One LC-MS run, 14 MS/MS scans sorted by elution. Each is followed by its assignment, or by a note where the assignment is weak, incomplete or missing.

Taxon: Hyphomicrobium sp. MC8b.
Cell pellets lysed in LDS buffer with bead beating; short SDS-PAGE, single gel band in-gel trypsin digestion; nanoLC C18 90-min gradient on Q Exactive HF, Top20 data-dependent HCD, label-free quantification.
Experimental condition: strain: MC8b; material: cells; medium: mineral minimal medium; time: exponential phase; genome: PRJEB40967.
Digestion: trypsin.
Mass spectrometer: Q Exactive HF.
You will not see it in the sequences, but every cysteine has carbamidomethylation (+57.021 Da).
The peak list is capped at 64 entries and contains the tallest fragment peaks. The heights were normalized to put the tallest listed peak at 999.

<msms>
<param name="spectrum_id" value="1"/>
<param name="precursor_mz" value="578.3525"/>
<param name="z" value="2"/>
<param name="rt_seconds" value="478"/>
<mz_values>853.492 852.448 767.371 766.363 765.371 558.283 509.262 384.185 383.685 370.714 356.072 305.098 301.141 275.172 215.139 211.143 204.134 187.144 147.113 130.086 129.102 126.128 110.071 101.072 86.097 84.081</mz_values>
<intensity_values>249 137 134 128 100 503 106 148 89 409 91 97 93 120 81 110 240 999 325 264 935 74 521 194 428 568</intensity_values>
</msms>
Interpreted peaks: no assignments
Peptide call: unknown
Measured neutral mass: 1154.690 Da

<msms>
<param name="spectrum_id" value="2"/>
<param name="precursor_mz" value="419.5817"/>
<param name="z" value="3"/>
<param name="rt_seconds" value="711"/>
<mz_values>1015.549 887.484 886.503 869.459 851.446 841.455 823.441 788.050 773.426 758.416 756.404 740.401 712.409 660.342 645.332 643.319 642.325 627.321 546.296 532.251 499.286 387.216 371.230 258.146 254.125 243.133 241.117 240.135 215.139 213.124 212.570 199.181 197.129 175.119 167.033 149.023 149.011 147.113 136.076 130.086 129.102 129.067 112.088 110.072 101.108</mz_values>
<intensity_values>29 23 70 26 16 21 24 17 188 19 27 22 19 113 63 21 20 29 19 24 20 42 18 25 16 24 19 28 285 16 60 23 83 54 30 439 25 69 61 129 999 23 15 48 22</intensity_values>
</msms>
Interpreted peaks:
- 147.113: y1 +K
- 546.296: y5
- 660.342: y6 +N
- 773.426: y7 +I
- 387.216: y7(2+)
- 886.503: y8 +I
- 1015.549: y9 +E
- 371.230: b3 +LKE
- 129.102: y1-H2O
- 130.086: y1-NH3
- 258.146: y2-H2O
- 642.325: y6-H2O
- 643.319: y6-NH3
- 756.404: y7-NH3
- 101.108: imm. K
- 112.088: imm. R-NH3
Peptide call: LKEIINRGGEK (0.98)
Mods: none; Chemical formula: C54H97N17O17; Measured neutral mass: 1255.723 Da

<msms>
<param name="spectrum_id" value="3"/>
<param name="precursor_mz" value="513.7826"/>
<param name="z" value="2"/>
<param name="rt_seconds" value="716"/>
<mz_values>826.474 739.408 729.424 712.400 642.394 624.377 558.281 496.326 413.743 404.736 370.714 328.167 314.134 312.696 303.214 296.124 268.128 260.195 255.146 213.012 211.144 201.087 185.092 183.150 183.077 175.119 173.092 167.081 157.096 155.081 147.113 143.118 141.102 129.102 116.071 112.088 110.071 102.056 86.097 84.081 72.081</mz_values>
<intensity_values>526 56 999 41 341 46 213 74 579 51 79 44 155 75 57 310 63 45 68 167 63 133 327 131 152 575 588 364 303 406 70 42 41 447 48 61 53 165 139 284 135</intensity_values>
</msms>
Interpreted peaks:
- 175.119: y1 +R
- 303.214: y2 +K
- 642.394: y5 +EPL
- 729.424: y6 +S
- 826.474: y7 +P
- 413.743: y7(2+)
- 201.087: b2 +EA
- 496.326: y4-NH3
- 624.377: y5-H2O
- 312.696: y5-H2O(2+)
- 712.400: y6-NH3
- 404.736: y7-H2O(2+)
- 183.077: b2-H2O
- 102.056: a1
- 173.092: a2
- 157.096: int. PS-CO
- 167.081: int. PS-H2O
- 183.150: int. PL-CO
- 185.092: int. PS
- 211.144: int. PL
- 296.124: int. PSE-H2O
- 314.134: int. PSE
- 84.081: imm. K-NH3
- 86.097: imm. L/I
- 112.088: imm. R-NH3
Peptide call: EAPSEPLKR (0.90)
Mods: none; Chemical formula: C44H75N13O15; Measured neutral mass: 1025.551 Da

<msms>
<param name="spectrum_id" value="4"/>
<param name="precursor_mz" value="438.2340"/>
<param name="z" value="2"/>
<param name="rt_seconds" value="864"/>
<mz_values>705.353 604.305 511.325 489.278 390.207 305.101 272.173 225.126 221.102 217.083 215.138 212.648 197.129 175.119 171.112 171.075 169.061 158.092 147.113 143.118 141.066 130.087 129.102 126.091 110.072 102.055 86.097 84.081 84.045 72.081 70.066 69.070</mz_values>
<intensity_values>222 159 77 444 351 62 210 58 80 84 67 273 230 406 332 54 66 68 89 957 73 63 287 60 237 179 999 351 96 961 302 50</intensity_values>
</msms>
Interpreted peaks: no assignments
Peptide call: no peptide assigned
Measured neutral mass: 874.453 Da

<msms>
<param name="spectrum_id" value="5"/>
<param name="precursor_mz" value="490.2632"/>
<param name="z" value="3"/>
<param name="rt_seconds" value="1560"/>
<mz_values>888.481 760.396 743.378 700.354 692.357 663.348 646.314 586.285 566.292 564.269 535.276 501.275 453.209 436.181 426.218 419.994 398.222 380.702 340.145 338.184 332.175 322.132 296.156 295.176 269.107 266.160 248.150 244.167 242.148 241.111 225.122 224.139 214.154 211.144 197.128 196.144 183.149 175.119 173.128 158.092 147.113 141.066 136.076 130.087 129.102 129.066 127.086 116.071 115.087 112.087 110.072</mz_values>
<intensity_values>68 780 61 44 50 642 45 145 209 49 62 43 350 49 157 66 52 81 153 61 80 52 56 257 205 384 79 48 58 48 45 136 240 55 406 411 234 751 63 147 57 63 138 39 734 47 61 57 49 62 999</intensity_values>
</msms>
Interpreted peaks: no assignments
Peptide call: unassigned
Measured neutral mass: 1467.768 Da

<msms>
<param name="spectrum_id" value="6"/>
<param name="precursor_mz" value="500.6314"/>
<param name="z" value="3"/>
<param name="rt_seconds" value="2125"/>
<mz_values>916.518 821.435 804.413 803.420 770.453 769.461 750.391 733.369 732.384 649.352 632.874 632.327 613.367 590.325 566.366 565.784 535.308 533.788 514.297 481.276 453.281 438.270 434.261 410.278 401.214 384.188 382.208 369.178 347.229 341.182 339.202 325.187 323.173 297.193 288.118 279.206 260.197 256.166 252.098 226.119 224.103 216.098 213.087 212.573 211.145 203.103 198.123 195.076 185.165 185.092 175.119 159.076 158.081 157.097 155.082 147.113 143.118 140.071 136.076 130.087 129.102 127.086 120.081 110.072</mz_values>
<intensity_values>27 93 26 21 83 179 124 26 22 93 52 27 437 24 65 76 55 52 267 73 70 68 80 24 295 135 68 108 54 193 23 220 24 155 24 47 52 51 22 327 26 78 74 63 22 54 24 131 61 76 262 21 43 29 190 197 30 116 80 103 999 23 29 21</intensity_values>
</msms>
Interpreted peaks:
- 147.113: y1 +K
- 260.197: y2 +L
- 347.229: y3 +S
- 434.261: y4 +S
- 535.308: y5 +T
- 649.352: y6 +N
- 821.435: y8 +AT
- 566.366: b6
- 129.102: y1-H2O
- 130.087: y1-NH3
- 632.327: y6-NH3
- 732.384: y7-H2O
- 733.369: y7-NH3
- 803.420: y8-H2O
- 804.413: y8-NH3
- 916.518: y9-H2O
Peptide call: IKPGAVLATNTSSLK (0.99)
Mods: none; Chemical formula: C66H118N18O21; Measured neutral mass: 1498.872 Da

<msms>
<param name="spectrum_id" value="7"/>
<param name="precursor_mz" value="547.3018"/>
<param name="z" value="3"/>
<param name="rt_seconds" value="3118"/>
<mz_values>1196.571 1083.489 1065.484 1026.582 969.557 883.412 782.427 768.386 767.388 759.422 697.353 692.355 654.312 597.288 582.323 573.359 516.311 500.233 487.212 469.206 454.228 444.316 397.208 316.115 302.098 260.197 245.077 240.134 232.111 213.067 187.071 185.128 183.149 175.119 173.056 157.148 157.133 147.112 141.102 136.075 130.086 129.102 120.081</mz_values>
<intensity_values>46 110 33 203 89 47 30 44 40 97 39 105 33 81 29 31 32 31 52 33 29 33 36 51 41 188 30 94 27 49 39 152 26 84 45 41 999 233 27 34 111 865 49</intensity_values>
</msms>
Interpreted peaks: no assignments
Peptide call: not identified
Measured neutral mass: 1638.884 Da

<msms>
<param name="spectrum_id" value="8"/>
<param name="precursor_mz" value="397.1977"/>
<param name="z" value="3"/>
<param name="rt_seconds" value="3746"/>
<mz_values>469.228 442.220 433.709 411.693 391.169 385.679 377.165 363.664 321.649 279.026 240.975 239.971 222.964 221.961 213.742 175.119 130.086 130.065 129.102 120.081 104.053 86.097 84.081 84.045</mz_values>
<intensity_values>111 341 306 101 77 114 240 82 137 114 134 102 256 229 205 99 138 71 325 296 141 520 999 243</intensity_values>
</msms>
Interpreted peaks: no assignments
Peptide call: unassigned
Measured neutral mass: 1188.571 Da

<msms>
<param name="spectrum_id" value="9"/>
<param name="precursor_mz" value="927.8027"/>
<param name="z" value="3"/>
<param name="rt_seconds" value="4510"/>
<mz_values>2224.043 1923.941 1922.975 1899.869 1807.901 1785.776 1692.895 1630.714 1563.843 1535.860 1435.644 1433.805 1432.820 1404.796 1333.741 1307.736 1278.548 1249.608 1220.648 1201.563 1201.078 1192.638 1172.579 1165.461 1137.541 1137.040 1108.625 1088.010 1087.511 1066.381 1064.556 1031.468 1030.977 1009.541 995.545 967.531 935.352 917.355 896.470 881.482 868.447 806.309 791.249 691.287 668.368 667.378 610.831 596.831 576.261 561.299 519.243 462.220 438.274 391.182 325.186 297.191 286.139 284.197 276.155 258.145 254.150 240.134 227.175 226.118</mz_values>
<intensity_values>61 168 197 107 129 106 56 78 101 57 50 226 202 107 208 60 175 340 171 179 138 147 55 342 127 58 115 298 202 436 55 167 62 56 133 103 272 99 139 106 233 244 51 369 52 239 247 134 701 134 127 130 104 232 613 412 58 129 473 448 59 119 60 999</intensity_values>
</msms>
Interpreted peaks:
- 276.155: y2 +EK
- 391.182: y3 +D
- 1137.040: y21(2+)
- 1172.579: y22(2+) +A
- 1201.078: y23(2+) +G
- 1249.608: y24(2+) +P
- 284.197: b3 +ALV
- 438.274: b5 +PG
- 1009.541: b10
- 995.545: b19(2+)
- 258.145: y2-H2O
- 1137.541: y21(2+) isotope
Peptide call: ALVPGAIINCRPVGVLVMEDDGGGDEK (0.80)
Measured neutral mass: 2780.386 Da

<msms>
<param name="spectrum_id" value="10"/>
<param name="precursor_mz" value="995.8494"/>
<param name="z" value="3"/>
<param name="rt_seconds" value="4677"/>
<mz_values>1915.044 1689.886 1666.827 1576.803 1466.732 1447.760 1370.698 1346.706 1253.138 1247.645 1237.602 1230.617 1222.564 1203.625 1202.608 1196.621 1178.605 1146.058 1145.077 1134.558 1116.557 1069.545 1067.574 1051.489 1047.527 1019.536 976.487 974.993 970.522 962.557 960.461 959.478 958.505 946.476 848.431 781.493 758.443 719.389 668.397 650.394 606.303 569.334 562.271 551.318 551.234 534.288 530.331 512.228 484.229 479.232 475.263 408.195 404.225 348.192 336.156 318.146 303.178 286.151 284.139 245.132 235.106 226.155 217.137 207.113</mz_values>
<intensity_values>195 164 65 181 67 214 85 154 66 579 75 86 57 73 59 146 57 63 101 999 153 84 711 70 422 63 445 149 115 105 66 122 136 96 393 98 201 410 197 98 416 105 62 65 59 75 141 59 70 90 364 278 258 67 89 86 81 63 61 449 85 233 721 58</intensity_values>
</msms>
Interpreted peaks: no assignments
Peptide call: unknown
Measured neutral mass: 2984.526 Da

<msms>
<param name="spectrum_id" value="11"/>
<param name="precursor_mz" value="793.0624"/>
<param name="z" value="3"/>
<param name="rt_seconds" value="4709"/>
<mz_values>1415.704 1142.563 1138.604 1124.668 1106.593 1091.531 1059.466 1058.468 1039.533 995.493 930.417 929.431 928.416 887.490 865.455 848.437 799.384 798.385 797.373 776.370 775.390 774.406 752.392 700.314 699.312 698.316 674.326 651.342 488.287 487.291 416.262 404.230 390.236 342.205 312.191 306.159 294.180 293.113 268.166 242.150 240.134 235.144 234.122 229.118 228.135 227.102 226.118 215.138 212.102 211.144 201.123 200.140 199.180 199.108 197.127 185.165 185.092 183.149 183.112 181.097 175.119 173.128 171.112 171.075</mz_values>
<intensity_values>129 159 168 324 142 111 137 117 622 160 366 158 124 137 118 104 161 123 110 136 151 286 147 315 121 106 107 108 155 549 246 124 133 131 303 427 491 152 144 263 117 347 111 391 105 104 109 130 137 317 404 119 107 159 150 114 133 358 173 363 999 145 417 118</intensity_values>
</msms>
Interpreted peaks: no assignments
Peptide call: unassigned
Measured neutral mass: 2376.165 Da

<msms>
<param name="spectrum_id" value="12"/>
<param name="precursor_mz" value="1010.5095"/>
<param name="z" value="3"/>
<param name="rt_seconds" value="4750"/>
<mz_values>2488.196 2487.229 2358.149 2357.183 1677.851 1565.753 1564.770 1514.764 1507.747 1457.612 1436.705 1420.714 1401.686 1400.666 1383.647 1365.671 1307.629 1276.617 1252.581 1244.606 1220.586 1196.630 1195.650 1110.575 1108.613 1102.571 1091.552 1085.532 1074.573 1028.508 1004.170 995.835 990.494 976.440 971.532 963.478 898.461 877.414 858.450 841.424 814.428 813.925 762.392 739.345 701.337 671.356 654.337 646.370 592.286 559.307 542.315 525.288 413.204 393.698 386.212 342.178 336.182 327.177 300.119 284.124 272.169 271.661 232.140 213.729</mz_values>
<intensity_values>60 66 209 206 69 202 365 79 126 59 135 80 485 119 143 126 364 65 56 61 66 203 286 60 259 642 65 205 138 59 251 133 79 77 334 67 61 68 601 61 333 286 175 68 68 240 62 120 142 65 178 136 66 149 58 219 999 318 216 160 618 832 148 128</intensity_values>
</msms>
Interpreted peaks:
- 232.140: y2 +GR
- 542.315: y5 +PGR
- 271.661: y5(2+)
- 671.356: y6 +E
- 336.182: y6(2+)
- 393.698: y7(2+) +D
- 646.370: b5
- 858.450: b7 +PD
- 971.532: b8 +L
- 2488.196: b22
- 1244.606: b22(2+)
- 525.288: y5-NH3
- 654.337: y6-NH3
- 327.177: y6-H2O(2+)
- 1307.629: y24-H2O(2+)
- 841.424: b7-NH3
- 1400.666: b12-NH3
- 813.925: b14-NH3(2+)
- 284.124: int. EPG
- 300.119: int. PSD
- 413.204: int. PSDI
- 814.428: b14-NH3(2+) isotope
Peptide call: RIQFTPDLM[+15.9949]PSDIIGSEVLDDEPGRGR (0.80) / RIQFTPDLMP[+15.9949]SDIIGSEVLDDEPGRGR (0.05)
Positional isomers that this scan does not fully resolve.
Measured neutral mass: 3028.507 Da
Apparently also in the isolation window: VNQIGSLSETLDAVSMAQR [z=2] - b3 342.178, y5 592.286, y7 762.392, y10 1091.552, y13 1420.714, y14 1507.747, b15 1514.764, y15 1564.770, y16 1677.851

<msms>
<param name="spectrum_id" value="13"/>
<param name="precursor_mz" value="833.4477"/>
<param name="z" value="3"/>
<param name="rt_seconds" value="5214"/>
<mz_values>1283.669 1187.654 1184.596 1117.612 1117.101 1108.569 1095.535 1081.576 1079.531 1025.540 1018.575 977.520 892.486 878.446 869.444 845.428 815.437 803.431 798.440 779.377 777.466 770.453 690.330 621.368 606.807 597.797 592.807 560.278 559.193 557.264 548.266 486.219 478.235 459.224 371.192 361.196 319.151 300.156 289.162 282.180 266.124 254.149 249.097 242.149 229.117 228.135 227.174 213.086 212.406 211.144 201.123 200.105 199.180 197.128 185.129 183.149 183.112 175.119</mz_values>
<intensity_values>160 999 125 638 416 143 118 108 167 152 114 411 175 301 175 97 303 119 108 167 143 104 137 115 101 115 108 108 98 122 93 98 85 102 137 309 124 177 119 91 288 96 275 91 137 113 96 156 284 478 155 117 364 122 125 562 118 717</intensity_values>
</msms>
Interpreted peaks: no assignments
Peptide call: none found
Measured neutral mass: 2497.321 Da

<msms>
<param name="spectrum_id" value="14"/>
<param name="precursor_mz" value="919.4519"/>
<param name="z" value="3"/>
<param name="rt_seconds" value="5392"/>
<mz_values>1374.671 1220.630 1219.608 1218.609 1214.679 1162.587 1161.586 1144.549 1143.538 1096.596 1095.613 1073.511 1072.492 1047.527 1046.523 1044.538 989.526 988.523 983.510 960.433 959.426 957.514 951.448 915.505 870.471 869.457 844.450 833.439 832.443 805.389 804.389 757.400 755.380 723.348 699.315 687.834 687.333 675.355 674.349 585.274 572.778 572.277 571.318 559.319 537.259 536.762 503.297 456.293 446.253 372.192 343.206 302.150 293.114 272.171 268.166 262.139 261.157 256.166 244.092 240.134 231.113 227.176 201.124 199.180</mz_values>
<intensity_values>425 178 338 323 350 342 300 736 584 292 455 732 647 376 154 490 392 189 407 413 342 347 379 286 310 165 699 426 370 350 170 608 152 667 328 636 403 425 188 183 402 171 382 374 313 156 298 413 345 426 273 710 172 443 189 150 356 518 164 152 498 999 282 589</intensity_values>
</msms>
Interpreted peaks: no assignments
Peptide call: no peptide assigned
Measured neutral mass: 2755.334 Da
A peptide near this m/z would explain some peaks: FPDPGANPYLAFTAMLMAGLDGIQNK [z=3] - y2 261.157, y5 559.319, y6 674.349, b7 699.315, y8 844.450, b9 959.426, y10 1046.523